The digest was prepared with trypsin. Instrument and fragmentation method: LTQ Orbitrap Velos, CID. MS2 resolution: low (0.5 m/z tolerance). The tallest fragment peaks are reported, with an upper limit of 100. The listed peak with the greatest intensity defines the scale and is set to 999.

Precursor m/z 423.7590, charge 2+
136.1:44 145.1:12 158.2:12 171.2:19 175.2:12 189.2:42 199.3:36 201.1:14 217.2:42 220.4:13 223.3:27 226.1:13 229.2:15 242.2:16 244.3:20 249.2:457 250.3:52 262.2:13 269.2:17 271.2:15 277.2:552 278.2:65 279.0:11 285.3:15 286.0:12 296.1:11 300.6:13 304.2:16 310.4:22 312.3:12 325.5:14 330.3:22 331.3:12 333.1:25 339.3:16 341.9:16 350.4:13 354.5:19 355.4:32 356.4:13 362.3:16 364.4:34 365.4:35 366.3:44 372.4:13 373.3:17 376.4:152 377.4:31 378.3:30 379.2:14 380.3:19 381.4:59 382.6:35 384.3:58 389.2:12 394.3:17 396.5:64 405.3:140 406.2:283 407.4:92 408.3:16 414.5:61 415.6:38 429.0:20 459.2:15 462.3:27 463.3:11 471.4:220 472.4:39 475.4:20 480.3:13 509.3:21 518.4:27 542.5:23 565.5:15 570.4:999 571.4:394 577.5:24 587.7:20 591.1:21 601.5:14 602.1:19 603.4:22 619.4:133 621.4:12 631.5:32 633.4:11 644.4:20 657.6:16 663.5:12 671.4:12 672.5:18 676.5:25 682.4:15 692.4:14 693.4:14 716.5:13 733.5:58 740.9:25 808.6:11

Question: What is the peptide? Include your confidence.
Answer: LYVVQPK
Confidence in the match: 95%
Also possible: none

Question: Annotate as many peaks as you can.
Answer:
y5 570.4
b2 277.2
a2 249.2
y5 isotope 571.4
y4 471.4
b3 376.4
y6 733.5
Imm-Y 136.1
y4 isotope 472.4
b3 isotope 377.4
b5 603.4
y2 244.3